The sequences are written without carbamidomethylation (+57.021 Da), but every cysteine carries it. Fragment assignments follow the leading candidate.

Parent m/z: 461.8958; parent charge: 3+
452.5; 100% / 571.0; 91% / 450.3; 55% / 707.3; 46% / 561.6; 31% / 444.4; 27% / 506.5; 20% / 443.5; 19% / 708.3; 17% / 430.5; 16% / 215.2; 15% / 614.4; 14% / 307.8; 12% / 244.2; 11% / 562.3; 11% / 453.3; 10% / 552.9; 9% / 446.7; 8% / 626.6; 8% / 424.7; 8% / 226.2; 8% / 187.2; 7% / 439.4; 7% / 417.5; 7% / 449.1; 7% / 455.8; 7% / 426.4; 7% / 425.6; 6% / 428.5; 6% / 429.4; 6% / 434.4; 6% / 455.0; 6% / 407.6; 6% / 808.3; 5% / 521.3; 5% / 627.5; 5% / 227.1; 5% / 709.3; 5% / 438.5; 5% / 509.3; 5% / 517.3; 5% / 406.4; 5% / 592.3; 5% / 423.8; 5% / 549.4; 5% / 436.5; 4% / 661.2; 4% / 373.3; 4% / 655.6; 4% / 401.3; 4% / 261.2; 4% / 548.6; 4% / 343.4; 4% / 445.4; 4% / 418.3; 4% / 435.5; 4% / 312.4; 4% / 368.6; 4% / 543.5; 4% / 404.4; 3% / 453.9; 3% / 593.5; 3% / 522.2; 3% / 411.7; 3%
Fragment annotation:
  430.5 y(4)
  614.4 y(6) +PS
  307.8 y(6) 2+
  343.4 y(7) 2+ +A
  506.5 y(10) 2+ +TPK
  571.0 y(11) 2+ +E
  244.2 b(2) +DQ
  373.3 b(3) +E
  561.6 b(11) 2+
  552.9 b(11)-H2O 2+
Candidates:
#1 DQETPKAPSPADK (near certain)
Mods: none
Monoisotopic mass: 1382.6678 Da
Bonds covered: 6 of 12
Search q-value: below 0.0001
Observed mass: 1382.666 Da
Residues the ladder does not order: D1-Q2, T4-K6, P8-S9, P10-A11, D12-K13

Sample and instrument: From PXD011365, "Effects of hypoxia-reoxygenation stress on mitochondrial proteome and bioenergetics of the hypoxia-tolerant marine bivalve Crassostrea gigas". Species: Magallana gigas. The sample: material: gill mitochondria; extract: phosphoprotein-enriched mitochondrial proteins. Proteolysis was carried out with trypsin. Expect fragment mass errors of up to 0.5 m/z.